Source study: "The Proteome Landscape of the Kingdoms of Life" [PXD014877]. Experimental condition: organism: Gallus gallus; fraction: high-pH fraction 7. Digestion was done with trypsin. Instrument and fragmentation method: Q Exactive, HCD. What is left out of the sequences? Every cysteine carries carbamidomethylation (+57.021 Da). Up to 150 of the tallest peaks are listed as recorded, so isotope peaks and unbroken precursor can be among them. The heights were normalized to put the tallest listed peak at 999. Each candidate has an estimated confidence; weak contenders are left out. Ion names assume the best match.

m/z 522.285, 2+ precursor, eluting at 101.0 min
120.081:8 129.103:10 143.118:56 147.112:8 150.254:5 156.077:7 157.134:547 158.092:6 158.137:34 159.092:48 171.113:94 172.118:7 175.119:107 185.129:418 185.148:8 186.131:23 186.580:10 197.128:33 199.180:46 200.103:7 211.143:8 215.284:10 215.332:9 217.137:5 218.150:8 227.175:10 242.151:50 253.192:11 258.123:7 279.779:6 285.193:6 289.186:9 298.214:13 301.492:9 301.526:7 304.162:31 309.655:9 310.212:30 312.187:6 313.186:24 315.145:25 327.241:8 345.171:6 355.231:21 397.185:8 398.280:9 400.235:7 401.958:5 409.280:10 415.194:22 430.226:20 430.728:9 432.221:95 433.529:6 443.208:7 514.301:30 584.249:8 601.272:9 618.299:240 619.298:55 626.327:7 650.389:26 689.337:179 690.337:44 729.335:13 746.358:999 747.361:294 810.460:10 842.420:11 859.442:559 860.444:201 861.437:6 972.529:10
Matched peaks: 175.119 y1; 304.162 y2; 432.221 y3; 618.299 y4; 309.655 y4++; 689.337 y5; 345.171 y5++; 746.358 y6; 859.442 y7; 430.226 y7++; 972.529 y8; 185.129 b2; 298.214 b3; 355.231 b4; 158.092 y1-NH3; 415.194 y3-NH3; 601.272 y4-NH3; 729.335 y6-NH3; 842.420 y7-NH3; 157.134 a2; 327.241 a4; 143.118 int LG-CO; 171.113 int LG; 199.180 int LL-CO; 227.175 int LL; 242.151 int LGA; 258.123 int AW; 315.145 int WQ; 159.092 imm. W; 158.137 a2 isotope; 172.118 int LG isotope; 186.131 b2 isotope; 430.728 y7++ isotope; 619.298 y4 isotope; 690.337 y5 isotope; 747.361 y6 isotope; 860.444 y7 isotope
Potential peptides:
* ALLGAWQER (confidence 99%)
Elemental formula: C47H74N14O13; Theoretical neutral mass: 1042.5560 Da; Backbone bonds with an ion: 8 of 8; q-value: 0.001; Protein match: GDP-D-glucose phosphorylase 1 (A0A8V0WZD0); Residues: 204-212